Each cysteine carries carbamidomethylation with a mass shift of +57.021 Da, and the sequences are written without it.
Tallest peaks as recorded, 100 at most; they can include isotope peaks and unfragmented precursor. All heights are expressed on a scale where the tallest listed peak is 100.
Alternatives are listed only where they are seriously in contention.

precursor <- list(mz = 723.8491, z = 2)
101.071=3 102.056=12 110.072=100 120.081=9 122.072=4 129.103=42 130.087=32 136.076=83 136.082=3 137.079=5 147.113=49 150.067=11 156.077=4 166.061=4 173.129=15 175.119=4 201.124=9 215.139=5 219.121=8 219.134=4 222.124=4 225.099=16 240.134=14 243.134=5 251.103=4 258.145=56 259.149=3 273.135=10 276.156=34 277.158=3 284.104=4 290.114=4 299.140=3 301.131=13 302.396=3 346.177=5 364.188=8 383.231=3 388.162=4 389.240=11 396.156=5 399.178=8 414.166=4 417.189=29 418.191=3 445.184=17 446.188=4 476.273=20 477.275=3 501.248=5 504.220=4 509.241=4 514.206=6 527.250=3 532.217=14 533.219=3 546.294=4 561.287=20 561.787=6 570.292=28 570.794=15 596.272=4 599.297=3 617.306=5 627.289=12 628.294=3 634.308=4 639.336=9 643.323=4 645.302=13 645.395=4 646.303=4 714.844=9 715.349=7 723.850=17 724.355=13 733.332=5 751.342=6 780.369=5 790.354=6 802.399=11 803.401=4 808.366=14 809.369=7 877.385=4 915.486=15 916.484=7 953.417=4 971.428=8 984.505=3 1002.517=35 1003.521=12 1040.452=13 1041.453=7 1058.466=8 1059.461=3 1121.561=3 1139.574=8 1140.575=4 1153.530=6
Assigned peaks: 110.072 is H immonium | 136.076 is Y immonium | 258.145 is y2-H2O | 147.113 is y1 | 129.103 is y1-H2O | 1002.517 is y8 | 276.156 is y2 | 130.087 is y1-NH3 | 417.189 is a4 | 570.292 is y9(2+) | 476.273 is y4 | 561.287 is y9-H2O(2+) | 445.184 is b4 | 723.850 is parent(2+) | 225.099 is internal HS | 173.129 is internal SL-CO | 570.794 is y9(2+)+i | 915.486 is y7 | 532.217 is b5 | 808.366 is b7 | 645.302 is b6 | 724.355 is parent(2+)+i | 1040.452 is b9-H2O | 301.131 is internal YH | 627.289 is b6-H2O | 1003.521 is y8+i | 102.056 is E immonium | 802.399 is y6 | 389.240 is y3 | 273.135 is internal YH-CO | 714.844 is parent-H2O(2+) | 639.336 is y5 | 201.124 is internal SL | 971.428 is b8 | 1139.574 is y9 | 364.188 is internal SLY | 1058.466 is b9 | 715.349 is parent-H2O(2+)+i | 1041.453 is b9-H2O+i | 916.484 is y7+i | 809.369 is b7+i | 561.787 is y9-H2O(2+)+i | 514.206 is b5-H2O | 1153.530 is b10-H2O | 790.354 is b7-H2O | 501.248 is internal YHSL | 346.177 is internal SLY-H2O | 780.369 is a7 | 137.079 is Y immonium+i | 243.134 is internal IE | 396.156 is internal YYS-H2O | 617.306 is a6 | 215.139 is internal IE-CO | 290.114 is b3-H2O | 1140.575 is y9+i | 388.162 is internal SYH | 646.303 is b6+i | 953.417 is b8-H2O | 251.103 is internal SY | 803.401 is y6+i | 414.166 is internal YYS | 446.188 is b4+i | 504.220 is a5 | 1059.461 is b9+i | 277.158 is internal LY | 984.505 is y8-H2O | 533.219 is b5+i | 259.149 is y2-H2O+i | 418.191 is a4+i | 527.250 is internal SLYY | 1121.561 is y9-H2O | 628.294 is b6-H2O+i | 477.275 is y4+i
Best candidate: GSYHSLYYSIEK, confident
Modifications: none; Chemical formula: C67H95N15O21; Theoretical neutral mass: 1445.6827 Da; Matched intensity: 88%; Backbone bonds with an ion: 9 of 11; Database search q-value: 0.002; Neutral mass: 1445.684 Da; Residues whose order the peaks leave open: G1-Y3

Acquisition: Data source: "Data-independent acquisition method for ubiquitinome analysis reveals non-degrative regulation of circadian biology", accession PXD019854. The sample originates from Homo sapiens. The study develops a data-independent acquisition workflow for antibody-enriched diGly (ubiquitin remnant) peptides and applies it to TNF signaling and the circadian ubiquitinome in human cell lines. Conditions of this sample: strain: U2OS; material: cells; treatment: MG132 (proteasome inhibitor); dose: 10 µM; time: 4 h; medium: DMEM with 10% fetal bovine serum; extract: diGly (K-ε-GG) antibody enrichment; fraction: pool P2. Proteolysis was carried out with trypsin. Fragmentation was carried out by HCD, with Q Exactive as the instrument.